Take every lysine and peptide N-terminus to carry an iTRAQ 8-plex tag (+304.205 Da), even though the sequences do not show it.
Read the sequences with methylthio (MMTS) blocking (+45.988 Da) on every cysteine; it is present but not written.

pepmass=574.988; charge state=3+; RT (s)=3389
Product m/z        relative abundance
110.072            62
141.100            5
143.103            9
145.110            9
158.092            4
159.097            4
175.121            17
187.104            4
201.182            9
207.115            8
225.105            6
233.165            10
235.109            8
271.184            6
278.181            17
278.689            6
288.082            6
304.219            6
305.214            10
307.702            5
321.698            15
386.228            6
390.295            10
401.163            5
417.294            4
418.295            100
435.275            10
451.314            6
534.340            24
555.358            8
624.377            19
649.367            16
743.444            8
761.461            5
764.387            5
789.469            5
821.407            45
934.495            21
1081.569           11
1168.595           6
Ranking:
#1 LHSFLGDDVFLR	99%
Modified residues: only the fixed ones
Molecular formula: C73[13C]7H123N20[15N]O21
Calculated monoisotopic mass: 1721.9408 Da
Share of listed intensity explained: 80%
Bonds covered: 10 of 11
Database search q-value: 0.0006
Protein: Glycogen phosphorylase, liver form (PYGL, P06737)
Protein positions: 522-533
Neutral mass: 1721.942 Da
Order not shown by the fragments: F10-L11
Fragment assignments:
175.121  y1+
435.275  y3+
534.340  y4+
649.367  y5+
764.387  y6+
821.407  y7+
934.495  y8+
1081.569  y9+
1168.595  y10+
418.295  b1+
555.358  b2+
278.181  b2++
321.698  b3++
789.469  b4+
158.092  y1-NH3+
624.377  b3-H2O+
386.228  b4-H2O++
390.295  a1+
761.461  a4+
235.109  int(SF)
288.082  int(GDD)
110.072  H immonium
305.214  intact tag

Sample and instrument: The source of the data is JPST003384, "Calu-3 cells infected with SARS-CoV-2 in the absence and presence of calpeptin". The specimen is from Homo sapiens. Protease used: trypsin. Instrument: TripleTOF 5600.